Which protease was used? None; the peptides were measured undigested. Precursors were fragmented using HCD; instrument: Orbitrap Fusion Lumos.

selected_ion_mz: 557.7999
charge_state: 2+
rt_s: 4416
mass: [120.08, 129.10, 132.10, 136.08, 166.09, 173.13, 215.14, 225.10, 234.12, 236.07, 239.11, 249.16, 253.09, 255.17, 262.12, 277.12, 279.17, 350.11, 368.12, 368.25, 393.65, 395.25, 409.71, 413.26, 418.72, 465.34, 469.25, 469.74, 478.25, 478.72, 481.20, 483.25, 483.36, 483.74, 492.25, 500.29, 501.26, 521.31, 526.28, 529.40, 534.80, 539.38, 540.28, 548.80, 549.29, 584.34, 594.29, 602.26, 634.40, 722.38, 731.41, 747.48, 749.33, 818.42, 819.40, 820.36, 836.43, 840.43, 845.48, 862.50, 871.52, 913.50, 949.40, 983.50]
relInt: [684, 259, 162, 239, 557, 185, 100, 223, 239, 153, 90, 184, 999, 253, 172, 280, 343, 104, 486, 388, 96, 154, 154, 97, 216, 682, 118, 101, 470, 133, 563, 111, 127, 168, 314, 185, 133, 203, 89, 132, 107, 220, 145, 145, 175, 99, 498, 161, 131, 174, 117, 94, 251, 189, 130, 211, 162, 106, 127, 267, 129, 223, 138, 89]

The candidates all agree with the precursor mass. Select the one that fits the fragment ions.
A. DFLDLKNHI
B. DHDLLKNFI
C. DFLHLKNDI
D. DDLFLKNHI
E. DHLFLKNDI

Choose B, DHDLLKNFI. The b and y ion matches total 4 for A, 16 for B, 4 for C, 4 for D and 6 for E.

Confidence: 99%
Peak labels: y1 = 132.10, y2 = 279.17, y4 = 521.31, y5 = 634.40, y6 = 747.48, y7 = 862.50, y8^2 = 500.29, b2 = 253.09, b3 = 368.12, b4 = 481.20, b5 = 594.29, b6 = 722.38, b7 = 836.43, b7^2 = 418.72, b8 = 983.50, b8^2 = 492.25, y7-NH3 = 845.48, b3-H2O = 350.11, b7-H2O = 818.42, b7-NH3 = 819.40, b7-H2O^2 = 409.71, b8-H2O^2 = 483.25, b8-NH3^2 = 483.74, a2 = 225.10, prec-H2O^2 = 548.80, prec-NH3^2 = 549.29, int. NF-CO = 234.12, int. NF = 262.12, immonium F = 120.08